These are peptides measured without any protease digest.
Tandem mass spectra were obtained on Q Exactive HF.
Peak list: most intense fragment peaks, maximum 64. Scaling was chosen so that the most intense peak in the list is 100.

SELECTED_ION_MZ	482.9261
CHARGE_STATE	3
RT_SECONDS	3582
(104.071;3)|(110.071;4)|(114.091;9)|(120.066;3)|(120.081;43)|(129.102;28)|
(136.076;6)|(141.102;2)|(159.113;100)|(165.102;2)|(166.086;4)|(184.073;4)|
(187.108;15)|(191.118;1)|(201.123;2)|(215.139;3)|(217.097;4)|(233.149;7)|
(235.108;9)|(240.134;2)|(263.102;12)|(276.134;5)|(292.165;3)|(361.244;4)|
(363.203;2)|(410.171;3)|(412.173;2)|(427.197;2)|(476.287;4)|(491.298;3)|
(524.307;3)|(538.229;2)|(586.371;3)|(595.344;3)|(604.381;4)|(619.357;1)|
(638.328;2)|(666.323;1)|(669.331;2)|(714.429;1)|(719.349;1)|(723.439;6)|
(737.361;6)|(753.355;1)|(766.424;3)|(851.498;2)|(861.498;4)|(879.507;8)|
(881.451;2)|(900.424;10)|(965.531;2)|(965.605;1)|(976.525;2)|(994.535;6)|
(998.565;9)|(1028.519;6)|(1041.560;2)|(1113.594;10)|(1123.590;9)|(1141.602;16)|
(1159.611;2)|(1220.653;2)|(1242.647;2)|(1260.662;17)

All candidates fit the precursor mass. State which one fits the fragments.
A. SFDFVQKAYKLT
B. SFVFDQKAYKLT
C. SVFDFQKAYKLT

Select C (SVFDFQKAYKLT). Matched b and y ions stand at 8 for A, 9 for B and 11 for C.

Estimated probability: 0.99
Matched peaks:
m/z 120.066: y1
m/z 120.081: immonium F
m/z 136.076: immonium Y
m/z 159.113: a2
m/z 187.108: b2
m/z 215.139: y2-H2O
m/z 233.149: y2
m/z 235.108: int. AY
m/z 263.102: int. FD
m/z 276.134: int. FQ
m/z 292.165: int. YK
m/z 361.244: y3
m/z 363.203: int. KAY
m/z 410.171: int. FDF
m/z 476.287: int. AYKL
m/z 491.298: int. KAYK
m/z 524.307: y4
m/z 538.229: int. FDFQ
m/z 595.344: y5
m/z 723.439: y6
m/z 851.498: y7
m/z 998.565: y8
m/z 1113.594: y9
m/z 1242.647: y10-H2O
m/z 1260.662: y10